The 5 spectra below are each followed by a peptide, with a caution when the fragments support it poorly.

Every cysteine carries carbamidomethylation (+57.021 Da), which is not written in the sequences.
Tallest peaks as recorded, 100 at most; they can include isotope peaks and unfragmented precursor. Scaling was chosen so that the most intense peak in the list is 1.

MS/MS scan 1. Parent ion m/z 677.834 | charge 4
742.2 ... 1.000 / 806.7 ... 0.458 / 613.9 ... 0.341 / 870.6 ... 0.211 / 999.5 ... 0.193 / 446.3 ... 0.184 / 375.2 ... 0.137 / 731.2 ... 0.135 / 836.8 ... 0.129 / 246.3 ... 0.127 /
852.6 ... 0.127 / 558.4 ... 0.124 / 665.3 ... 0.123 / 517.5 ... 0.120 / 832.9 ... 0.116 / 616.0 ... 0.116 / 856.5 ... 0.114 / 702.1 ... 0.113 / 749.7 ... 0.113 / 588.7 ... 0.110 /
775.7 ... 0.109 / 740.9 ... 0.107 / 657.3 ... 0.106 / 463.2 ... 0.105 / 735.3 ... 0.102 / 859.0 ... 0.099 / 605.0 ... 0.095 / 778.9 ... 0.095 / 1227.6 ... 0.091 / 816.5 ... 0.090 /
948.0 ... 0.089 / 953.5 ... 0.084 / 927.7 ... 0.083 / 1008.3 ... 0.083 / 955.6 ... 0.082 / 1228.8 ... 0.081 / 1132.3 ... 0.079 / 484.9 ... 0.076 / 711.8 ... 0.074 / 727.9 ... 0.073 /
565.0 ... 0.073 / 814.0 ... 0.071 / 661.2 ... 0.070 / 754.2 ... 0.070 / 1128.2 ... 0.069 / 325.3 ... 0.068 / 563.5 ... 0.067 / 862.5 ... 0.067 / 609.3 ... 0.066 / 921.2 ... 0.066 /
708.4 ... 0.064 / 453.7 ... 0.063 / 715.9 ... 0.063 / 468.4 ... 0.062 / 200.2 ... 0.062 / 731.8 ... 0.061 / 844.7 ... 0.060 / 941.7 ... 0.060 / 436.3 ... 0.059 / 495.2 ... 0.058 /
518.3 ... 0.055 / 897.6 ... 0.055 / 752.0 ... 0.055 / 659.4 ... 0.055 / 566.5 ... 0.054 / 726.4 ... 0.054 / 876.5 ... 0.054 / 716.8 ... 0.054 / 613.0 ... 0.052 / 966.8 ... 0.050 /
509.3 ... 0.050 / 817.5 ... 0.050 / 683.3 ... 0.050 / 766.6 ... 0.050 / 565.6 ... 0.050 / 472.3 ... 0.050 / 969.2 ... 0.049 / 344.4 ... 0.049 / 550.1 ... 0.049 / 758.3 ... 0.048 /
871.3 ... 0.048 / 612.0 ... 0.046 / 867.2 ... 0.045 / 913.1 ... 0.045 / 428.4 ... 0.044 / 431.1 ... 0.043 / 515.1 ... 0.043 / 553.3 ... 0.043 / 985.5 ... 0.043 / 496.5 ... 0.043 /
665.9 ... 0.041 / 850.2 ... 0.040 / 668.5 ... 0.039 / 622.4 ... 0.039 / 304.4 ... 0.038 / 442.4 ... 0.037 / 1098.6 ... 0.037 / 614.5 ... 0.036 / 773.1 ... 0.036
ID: S[+79.9663]LTTSGSAALQEPGAVLSAAEVAAAEAR 50%; SLTTS[+79.9663]GSAALQEPGAVLSAAEVAAAEAR 15%; SLTTSGS[+79.9663]AALQEPGAVLSAAEVAAAEAR 10%; SLT[+79.9663]TSGSAALQEPGAVLSAAEVAAAEAR 10%
The site of the modification is ambiguous.
Assigned peaks under the best match:
246.3  y2
375.2  y3
446.3  y4
472.3  b5-H3PO4
517.5  y5
588.7  y6
609.3  b6-H2O
613.9  b12++
665.3  y14++
742.2  y16++
806.7  y17++
816.5  y8
817.5  y8 isotope
856.5  b9
870.6  y18++ or y9-NH3
999.5  b11-H3PO4

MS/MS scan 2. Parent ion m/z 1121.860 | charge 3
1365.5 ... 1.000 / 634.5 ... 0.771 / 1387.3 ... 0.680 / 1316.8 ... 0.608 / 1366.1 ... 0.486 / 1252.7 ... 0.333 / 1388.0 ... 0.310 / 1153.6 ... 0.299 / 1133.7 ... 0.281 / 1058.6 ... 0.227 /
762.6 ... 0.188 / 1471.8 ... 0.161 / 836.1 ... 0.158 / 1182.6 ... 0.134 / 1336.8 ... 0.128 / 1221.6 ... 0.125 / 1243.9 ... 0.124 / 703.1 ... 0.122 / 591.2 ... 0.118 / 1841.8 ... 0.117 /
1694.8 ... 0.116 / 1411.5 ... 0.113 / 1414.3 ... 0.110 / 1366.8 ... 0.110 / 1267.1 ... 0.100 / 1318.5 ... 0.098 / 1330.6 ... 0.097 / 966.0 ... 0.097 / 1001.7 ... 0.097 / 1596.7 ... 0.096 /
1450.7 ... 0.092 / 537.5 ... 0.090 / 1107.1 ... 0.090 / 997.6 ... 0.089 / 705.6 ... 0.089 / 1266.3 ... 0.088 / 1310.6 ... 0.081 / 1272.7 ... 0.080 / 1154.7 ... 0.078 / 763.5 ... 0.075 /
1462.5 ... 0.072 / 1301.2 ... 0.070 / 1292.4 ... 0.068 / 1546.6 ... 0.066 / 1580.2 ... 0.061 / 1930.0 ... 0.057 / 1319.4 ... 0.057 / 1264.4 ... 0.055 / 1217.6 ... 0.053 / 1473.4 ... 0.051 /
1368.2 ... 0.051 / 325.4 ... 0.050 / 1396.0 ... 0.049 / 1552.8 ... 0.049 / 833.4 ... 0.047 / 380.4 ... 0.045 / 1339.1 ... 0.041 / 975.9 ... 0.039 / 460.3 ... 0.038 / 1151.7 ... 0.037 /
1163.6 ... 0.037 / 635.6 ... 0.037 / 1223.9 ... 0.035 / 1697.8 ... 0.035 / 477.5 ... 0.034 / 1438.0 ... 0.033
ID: AAS[+79.9663]IPAPPPPTAEDEGLFWDYGPAAGAPPPPAR 99%
Assigned peaks:
537.5  y5
591.2  b6
634.5  y6
635.6  y6 isotope
705.6  y7
762.6  y8
763.5  y8 isotope
833.4  y9
966.0  b19-H3PO4++
1001.7  y11
1058.6  y12
1107.1  y21++
1151.7  b12
1153.6  b21++
1221.6  y13
1252.7  b25-H3PO4++
1266.3  b24++
1316.8  b27-H3PO4++
1330.6  b26++
1336.8  y14
1339.1  y26++
1365.5  b27++
1387.3  y27++
1546.6  b32-H3PO4++
1596.7  b17-H3PO4
1694.8  b17
1841.8  b18
1930.0  b19-H3PO4

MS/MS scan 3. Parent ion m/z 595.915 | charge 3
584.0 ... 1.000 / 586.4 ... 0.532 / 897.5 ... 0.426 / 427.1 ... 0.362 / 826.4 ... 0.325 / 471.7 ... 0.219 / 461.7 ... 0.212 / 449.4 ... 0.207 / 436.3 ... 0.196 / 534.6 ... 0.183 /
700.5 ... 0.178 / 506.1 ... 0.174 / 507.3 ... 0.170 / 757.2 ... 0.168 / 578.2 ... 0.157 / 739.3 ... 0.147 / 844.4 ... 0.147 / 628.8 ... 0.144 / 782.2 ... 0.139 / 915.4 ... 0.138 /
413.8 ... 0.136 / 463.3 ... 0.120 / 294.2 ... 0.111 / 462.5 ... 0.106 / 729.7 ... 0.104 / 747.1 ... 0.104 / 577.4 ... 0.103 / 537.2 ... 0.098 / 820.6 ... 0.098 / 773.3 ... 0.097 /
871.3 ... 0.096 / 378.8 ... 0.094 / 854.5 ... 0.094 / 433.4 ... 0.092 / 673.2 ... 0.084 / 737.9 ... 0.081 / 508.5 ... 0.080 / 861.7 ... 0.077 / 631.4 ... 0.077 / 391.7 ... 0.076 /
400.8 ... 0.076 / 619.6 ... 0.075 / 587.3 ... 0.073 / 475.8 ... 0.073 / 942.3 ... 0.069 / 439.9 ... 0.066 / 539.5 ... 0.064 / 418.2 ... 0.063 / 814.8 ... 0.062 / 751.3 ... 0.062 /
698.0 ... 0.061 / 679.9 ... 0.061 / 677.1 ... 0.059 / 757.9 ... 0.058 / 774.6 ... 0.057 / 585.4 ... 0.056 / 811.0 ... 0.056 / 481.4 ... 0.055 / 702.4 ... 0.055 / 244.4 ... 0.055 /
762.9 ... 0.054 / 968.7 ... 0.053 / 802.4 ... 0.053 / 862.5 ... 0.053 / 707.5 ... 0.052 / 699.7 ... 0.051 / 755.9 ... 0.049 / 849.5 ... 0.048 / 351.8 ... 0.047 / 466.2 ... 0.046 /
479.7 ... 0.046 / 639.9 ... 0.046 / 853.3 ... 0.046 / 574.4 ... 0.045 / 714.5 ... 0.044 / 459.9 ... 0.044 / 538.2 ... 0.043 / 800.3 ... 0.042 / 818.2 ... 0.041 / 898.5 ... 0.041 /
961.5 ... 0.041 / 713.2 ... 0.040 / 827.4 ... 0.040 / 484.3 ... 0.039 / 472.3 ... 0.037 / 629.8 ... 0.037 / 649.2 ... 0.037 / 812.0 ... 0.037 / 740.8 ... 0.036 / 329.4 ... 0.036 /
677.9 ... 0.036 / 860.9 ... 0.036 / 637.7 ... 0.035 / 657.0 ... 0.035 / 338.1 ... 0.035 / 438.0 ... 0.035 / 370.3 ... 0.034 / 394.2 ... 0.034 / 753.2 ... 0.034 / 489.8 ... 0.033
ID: TGS[+79.9663]SDANSAASGTSAFFK 40%; TGSS[+79.9663]DANSAASGTSAFFK 35%; T[+79.9663]GSSDANSAASGTSAFFK 25%
The site of the modification is ambiguous.
Assigned peaks under the best match:
294.2  y2
427.1  b9-H2O++
436.3  b9++
471.7  b10++
537.2  y11++
628.8  b14-H2O++
673.2  b15++
700.5  y6
713.2  b7
737.9  b16-H2O++
747.1  b16++
773.3  b9-H3PO4
782.2  b8-H2O
800.3  b8
820.6  b17++
826.4  y8-H2O
844.4  y8
871.3  b9
915.4  y9
942.3  b10

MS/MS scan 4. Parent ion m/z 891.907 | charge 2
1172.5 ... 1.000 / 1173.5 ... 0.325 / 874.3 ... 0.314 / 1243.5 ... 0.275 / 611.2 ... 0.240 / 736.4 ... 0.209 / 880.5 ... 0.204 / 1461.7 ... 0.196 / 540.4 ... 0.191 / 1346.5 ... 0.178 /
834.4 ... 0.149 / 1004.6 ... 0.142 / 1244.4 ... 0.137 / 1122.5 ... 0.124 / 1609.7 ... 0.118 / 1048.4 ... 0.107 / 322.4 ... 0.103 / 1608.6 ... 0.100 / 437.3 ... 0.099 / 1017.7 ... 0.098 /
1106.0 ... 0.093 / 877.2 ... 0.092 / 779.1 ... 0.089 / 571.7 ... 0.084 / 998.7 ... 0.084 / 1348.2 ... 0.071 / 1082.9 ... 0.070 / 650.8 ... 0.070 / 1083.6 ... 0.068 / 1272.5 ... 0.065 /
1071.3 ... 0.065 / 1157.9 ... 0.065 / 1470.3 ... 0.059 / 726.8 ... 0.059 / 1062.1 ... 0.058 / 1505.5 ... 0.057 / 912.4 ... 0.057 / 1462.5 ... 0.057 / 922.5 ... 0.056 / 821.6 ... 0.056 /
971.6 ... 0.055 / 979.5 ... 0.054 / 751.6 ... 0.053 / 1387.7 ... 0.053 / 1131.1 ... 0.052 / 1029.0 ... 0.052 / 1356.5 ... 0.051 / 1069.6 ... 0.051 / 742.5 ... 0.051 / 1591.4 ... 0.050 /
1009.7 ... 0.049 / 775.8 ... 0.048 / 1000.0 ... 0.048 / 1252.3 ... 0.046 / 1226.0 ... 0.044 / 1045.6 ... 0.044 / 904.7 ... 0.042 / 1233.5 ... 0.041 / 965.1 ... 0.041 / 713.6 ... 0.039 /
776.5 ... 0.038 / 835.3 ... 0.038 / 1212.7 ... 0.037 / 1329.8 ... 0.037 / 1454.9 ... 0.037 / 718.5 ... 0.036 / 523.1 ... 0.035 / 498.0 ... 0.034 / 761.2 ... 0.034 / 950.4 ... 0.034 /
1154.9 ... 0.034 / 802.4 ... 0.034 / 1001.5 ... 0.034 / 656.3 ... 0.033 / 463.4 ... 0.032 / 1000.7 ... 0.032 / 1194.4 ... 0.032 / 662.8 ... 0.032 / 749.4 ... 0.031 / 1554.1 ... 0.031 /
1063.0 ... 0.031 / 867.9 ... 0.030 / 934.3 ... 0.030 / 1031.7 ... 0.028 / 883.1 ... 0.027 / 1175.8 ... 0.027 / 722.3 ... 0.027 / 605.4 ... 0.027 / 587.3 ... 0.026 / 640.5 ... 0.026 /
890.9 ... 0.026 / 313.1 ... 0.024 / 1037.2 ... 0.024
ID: [+42.0106]-AAQNLAPALST[+79.9663]GEDFR 75%; [+42.0106]-AAQNLAPALS[+79.9663]TGEDFR 20%
The site of the modification is ambiguous.
Assigned peaks under the best match:
313.1  b3
322.4  y2
437.3  y3
540.4  b5
605.4  y5-H2O
611.2  b6
874.3  y7-NH3
979.5  b10
1004.6  y8
1172.5  y10
1173.5  y10 isotope
1243.5  y11
1244.4  y11 isotope
1346.5  b13
1461.7  b14
1608.6  b15
1609.7  b15 isotope

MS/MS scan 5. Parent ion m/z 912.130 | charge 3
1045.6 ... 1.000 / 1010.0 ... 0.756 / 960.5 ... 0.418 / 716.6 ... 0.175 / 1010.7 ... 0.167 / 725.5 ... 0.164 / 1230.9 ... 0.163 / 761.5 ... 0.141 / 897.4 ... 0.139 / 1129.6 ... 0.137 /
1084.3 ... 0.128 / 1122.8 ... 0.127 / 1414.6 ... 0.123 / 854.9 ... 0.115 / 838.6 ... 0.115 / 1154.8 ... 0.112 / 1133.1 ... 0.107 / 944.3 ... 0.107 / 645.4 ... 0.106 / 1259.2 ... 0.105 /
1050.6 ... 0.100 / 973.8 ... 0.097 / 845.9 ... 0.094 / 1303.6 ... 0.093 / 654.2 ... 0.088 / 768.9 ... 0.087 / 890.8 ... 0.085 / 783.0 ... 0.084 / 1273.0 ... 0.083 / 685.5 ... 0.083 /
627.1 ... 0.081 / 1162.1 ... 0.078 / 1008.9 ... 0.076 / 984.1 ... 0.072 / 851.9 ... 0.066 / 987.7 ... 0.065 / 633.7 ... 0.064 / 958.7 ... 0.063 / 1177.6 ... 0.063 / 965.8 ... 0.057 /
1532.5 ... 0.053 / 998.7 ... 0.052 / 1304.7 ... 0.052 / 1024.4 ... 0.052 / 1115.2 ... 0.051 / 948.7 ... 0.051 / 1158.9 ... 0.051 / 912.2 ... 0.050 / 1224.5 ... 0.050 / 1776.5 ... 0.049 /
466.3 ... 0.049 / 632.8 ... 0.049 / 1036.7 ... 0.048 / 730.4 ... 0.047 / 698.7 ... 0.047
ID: T[+79.9663]ASTVGQLALQQAAAAAASGAVAPATASAK 25%; TAS[+79.9663]TVGQLALQQAAAAAASGAVAPATASAK 15%; TAST[+79.9663]VGQLALQQAAAAAASGAVAPATASAK 10%; something unlisted 50%
The site of the modification is ambiguous.
Assigned peaks under the best match:
645.4  y7
698.7  y8-H2O
716.6  y8
725.5  b7
768.9  b17-H3PO4++
838.6  b8
960.5  b21++
1010.0  b22++
1036.7  b23-H2O++
1045.6  b23++ or b24-H3PO4++
1122.8  a11
1129.6  b25++
1154.8  y14-H2O
1259.2  b28++

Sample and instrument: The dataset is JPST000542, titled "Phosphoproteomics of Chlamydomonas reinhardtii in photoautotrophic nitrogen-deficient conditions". The study asks which phosphorylation events depend on the kinase TAR1 in Chlamydomonas reinhardtii under photoautotrophic nitrogen-deficient conditions with air containing 5% CO2. Wild type, the tar1-1 mutant and a third line (C1, probably a complemented line) were sampled at 0, 0.5 and 6 h, with four replicates each, for phosphoproteomics. Phosphopeptide-enriched digests of Chlamydomonas cells analysed by LC-MS/MS on an LTQ Orbitrap. Sample details: organism: Chlamydomonas reinhardtii; material: cells; genotype: tar1-1 mutant; medium: photoautotrophic, nitrogen-deficient, air with 5% CO2. The proteins underwent trypsin digestion. Spectra from LTQ Orbitrap. Fragments were measured at unit resolution, so match them within 0.5 m/z.